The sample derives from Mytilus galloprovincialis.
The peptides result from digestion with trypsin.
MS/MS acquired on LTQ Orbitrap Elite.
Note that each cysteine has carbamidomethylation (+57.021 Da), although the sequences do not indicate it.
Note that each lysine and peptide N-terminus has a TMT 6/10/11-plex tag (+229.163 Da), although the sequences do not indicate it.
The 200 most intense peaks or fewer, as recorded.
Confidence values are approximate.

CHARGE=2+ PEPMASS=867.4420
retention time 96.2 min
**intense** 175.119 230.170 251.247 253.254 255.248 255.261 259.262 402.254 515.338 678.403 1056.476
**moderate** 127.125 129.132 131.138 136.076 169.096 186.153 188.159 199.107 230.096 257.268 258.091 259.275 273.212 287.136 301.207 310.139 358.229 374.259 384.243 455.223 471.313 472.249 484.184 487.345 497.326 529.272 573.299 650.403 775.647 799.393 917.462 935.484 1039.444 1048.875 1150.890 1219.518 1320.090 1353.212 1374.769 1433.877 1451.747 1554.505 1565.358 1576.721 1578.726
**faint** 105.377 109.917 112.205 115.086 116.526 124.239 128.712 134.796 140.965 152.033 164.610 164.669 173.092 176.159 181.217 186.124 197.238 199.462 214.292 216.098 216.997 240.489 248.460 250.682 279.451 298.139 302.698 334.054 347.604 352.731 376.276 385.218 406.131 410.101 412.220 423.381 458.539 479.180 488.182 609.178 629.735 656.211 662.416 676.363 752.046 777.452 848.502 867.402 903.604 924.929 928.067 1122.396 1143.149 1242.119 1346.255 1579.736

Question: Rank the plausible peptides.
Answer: ATLYPCPETPAER (confidence 0.99)

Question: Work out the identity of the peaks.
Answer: 175.12 (y1 +R) | 472.25 (y4 +PAE) | 573.30 (y5 +T) | 799.39 (y7 +PE) | 1056.48 (y9 +PC) | 301.21 (b1 +A) | 402.25 (b2 +T) | 515.34 (b3 +L) | 678.40 (b4 +Y) | 935.48 (b6 +PC) | 287.14 (y2-NH3) | 455.22 (y4-NH3) | 1039.44 (y9-NH3) | 384.24 (b2-H2O) | 497.33 (b3-H2O) | 273.21 (a1) | 374.26 (a2) | 487.35 (a3) | 650.40 (a4) | 298.14 (internal-PAE) | 484.18 (internal-PCPE) | 488.18 (internal-CPET) | 136.08 (Y immonium) | 230.17 (whole tag) | 127.13 (reporter) | 129.13 (reporter) | 131.14 (reporter)

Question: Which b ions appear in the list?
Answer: b1, b2, b3, b4 and b6.

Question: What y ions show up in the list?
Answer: y1, y4, y5, y7 and y9.

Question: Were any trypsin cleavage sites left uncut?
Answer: The peptide contains none.